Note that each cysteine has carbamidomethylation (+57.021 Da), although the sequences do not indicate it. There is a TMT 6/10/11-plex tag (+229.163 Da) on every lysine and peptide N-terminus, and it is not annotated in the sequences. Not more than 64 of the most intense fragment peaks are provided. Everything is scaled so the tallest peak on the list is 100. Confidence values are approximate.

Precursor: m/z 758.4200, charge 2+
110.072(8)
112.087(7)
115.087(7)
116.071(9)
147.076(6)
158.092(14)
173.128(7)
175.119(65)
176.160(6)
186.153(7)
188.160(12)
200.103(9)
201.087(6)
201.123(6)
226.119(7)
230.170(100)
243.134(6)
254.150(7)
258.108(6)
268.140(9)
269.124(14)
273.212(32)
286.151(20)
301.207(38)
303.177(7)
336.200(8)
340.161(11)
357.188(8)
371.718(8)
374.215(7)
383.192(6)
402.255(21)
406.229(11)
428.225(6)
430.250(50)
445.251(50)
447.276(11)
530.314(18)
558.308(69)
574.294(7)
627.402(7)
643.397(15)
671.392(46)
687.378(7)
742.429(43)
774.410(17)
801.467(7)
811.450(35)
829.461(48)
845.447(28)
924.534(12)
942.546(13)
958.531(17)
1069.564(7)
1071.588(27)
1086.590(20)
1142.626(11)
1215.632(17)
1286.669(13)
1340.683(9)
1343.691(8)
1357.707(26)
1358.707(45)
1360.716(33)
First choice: AEQLASLEAAQR
Match confidence: 0.99
Elemental formula: C61[13C]4H111N18[15N]O22; Monoisotopic mass: 1514.8256 Da; Backbone bonds with an ion: 11 of 11; From protein: Tight junction protein ZO-3 (TJP3, O95049); Measured neutral mass: 1514.825 Da; Order not fixed by the main ion series: none
Annotated peaks: 230.170 = intact tag | 558.308 = b(3) | 175.119 = y(1) | 430.250 = b(2) | 445.251 = y(4) | 829.461 = b(6) | 671.392 = b(4) | 742.429 = b(5) | 301.207 = b(1) | 811.450 = b(6)-H2O | 273.212 = a(1) | 845.447 = y(8) | 1071.588 = b(8) | 402.255 = a(2) | 286.151 = y(2)-NH3 | 1086.590 = y(10) | 530.314 = a(3) | 1215.632 = y(11) | 958.531 = y(9) | 774.410 = y(7) | 643.397 = a(4) | 158.092 = y(1)-NH3 | 942.546 = b(7) | 924.534 = b(7)-H2O | 1142.626 = b(9) | 200.103 = int. AQ | 357.188 = y(3)-NH3 | 1069.564 = y(10)-NH3 | 112.087 = R-NH3 immonium | 303.177 = y(2) | 687.378 = y(6) | 801.467 = a(6) | 374.215 = y(3) | 173.128 = int. SL-CO | 574.294 = y(5) | 243.134 = int. LE | 201.123 = int. SL | 428.225 = y(4)-NH3 | 201.087 = int. EA | 258.108 = int. EQ

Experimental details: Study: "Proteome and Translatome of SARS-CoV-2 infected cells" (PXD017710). Sample species: Homo sapiens. Recorded for this sample: run type: fraction series; material: cells; fraction: 3. Digestion of the proteins employed trypsin. The instrument was Q Exactive HF, and the fragmentation method was HCD.